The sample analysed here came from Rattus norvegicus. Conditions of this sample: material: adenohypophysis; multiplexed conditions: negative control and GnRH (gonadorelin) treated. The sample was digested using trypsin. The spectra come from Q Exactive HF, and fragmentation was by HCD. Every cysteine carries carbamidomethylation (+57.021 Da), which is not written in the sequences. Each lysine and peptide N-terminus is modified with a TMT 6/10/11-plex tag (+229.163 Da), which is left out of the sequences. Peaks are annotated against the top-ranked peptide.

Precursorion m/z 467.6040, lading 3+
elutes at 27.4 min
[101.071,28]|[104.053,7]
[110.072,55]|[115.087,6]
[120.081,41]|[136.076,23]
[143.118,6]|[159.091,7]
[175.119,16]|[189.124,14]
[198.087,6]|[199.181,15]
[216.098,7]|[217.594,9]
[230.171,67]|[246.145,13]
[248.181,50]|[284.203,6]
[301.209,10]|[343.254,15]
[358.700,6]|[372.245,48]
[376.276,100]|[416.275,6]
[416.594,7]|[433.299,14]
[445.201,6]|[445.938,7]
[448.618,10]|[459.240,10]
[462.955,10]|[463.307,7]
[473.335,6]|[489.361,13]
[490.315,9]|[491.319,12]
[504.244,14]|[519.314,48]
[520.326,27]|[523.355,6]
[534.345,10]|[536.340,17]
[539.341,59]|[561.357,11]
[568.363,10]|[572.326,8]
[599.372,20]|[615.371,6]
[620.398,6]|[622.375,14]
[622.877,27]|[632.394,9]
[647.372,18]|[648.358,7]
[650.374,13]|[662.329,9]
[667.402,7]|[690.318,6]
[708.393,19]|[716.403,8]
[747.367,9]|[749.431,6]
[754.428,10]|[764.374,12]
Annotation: 376.276 (y1 +K) | 539.341 (y2 +Y) | 667.402 (y3 +Q) | 754.428 (y4 +S) | 301.209 (b1 +A) | 372.245 (b2 +A) | 519.314 (b3 +F) | 647.372 (b4 +Q) | 650.374 (y3-NH3) | 716.403 (b5-H2O) | 491.319 (a3) | 101.071 (Q immonium) | 120.081 (F immonium) | 136.076 (Y immonium) | 230.171 (tag ion)
Putative IDs:
1) AAFQSQYK, probability 99%
PTMs: only the fixed ones; Bonds covered: 7 of 7; From protein: ATP-dependent RNA helicase DDX42 (Ddx42, A0A8I5ZLP6); Protein positions: 756-763; Taxon: Rattus norvegicus; Neutral mass: 1399.790 Da; Order taken from the database: none